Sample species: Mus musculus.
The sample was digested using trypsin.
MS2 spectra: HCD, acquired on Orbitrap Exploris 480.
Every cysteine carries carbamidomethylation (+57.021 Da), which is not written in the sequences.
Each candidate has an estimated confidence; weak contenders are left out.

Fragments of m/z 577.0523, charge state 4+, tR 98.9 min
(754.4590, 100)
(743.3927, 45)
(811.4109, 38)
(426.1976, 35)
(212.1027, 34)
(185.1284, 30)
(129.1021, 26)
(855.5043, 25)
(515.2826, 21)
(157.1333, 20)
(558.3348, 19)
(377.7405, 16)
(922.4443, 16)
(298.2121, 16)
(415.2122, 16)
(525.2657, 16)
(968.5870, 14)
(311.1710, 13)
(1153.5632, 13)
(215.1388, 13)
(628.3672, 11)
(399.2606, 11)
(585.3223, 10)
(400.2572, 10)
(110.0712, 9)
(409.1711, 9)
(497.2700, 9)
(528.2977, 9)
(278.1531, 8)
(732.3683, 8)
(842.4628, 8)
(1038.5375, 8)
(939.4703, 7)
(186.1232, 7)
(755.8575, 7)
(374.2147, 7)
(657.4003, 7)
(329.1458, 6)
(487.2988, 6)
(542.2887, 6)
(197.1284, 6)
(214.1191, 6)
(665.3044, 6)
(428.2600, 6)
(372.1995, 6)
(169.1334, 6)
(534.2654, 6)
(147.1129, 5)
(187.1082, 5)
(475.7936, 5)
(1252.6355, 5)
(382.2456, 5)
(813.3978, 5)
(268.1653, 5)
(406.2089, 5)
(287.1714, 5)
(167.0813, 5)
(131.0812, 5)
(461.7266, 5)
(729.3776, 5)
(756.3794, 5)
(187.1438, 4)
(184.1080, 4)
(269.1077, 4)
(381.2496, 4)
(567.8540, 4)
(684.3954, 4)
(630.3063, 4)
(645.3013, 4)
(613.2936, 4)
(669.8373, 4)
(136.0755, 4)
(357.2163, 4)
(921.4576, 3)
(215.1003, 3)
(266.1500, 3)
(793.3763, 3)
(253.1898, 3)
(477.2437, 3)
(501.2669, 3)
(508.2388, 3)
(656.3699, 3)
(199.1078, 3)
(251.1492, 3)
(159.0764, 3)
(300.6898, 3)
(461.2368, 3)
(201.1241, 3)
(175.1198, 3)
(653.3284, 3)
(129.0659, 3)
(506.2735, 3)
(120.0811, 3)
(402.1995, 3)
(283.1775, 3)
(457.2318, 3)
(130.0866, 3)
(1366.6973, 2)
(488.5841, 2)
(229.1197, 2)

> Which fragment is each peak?
* 110.0712 = immonium H
* 129.1021 = y(1)-H2O
* 130.0866 = y(1)-NH3
* 131.0812 = a(2)
* 147.1129 = y(1)
* 159.0764 = b(2)
* 278.1531 = y(2)
* 287.1714 = b(3)
* 311.1710 = int. VPN
* 329.1458 = int. NVD
* 357.2163 = int. KLD
* 372.1995 = b(7)^2
* 382.2456 = b(4)-H2O
* 400.2572 = b(4)
* 406.2089 = y(7)^2
* 415.2122 = y(3)
* 426.1976 = int. DVPN
* 457.2318 = int. LDID
* 461.2368 = y(8)-H2O^2
* 461.7266 = y(8)-NH3^2
* 477.2437 = int. PELH
* 488.5841 = y(13)^3
* 497.2700 = b(5)-H2O
* 515.2826 = b(5)
* 525.2657 = int. PNVDV
* 528.2977 = y(4)
* 628.3672 = b(6)
* 653.3284 = int. PNVDVQ
* 732.3683 = y(13)^2
* 743.3927 = b(7)
* 811.4109 = y(7)
* 842.4628 = b(8)
* 921.4576 = y(8)-H2O
* 922.4443 = y(8)-NH3
* 939.4703 = y(8)
* 1038.5375 = y(9)
* 1153.5632 = y(10)
* 1252.6355 = y(11)

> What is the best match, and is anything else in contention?
SAKLDIDVPNVDVQGPELHMK (confidence 0.99)